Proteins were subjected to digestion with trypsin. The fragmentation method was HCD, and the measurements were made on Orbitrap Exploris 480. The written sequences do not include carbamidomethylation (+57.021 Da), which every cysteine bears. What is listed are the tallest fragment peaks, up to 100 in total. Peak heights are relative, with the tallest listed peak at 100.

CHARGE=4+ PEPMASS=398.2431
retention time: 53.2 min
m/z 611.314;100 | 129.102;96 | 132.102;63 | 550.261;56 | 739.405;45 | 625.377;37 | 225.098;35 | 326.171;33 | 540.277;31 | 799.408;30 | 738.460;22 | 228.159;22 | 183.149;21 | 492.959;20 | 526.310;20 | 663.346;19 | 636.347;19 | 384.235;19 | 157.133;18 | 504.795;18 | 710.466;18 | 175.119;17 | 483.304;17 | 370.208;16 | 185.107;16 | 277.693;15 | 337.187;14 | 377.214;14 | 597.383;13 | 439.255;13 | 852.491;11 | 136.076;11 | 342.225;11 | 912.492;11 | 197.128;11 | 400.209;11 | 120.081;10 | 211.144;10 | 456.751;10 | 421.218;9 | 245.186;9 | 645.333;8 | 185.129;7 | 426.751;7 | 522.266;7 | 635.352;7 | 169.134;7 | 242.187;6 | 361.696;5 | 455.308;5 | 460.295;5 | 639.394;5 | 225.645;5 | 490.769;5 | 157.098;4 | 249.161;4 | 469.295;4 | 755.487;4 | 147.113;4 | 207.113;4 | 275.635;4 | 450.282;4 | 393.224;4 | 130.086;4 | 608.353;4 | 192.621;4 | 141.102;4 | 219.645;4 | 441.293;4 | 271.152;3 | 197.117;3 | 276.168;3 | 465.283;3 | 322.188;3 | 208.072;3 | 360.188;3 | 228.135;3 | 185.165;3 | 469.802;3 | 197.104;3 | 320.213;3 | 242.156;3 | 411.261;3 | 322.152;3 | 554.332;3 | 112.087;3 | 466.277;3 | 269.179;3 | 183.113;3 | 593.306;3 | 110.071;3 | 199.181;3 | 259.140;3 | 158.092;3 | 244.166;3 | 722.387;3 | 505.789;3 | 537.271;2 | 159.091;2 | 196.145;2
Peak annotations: 112.087 R-NH3 immonium, 136.076 Y immonium, 158.092 y1-NH3, 175.119 y1, 192.621 b3^2, 228.135 b2, 242.156 b4^2, 259.140 y2-NH3, 276.168 y2, 360.188 y3-NH3, 361.696 y6-NH3^2, 370.208 y6^2, 377.214 y3, 384.235 b3, 426.751 y7^2, 455.308 a4, 466.277 b4-NH3, 483.304 b4, 492.959 y13^3, 504.795 y9^2, 522.266 y4-H2O, 540.277 y4, 554.332 y10^2, 593.306 y5-H2O, 611.314 y5, 639.394 b6, 710.466 a7, 722.387 y6-NH3, 738.460 b7, 739.405 y6, 852.491 y7
Call: INRVVGVIKAYTTR (99%)
PTMs: none
Molecular formula: C71H124N22O19
Calculated monoisotopic mass: 1588.9413 Da
Mass error: +1.2 ppm
Share of listed intensity explained: 35%
Precursor neutral mass: 1588.943 Da
Residues whose order the peaks leave open: none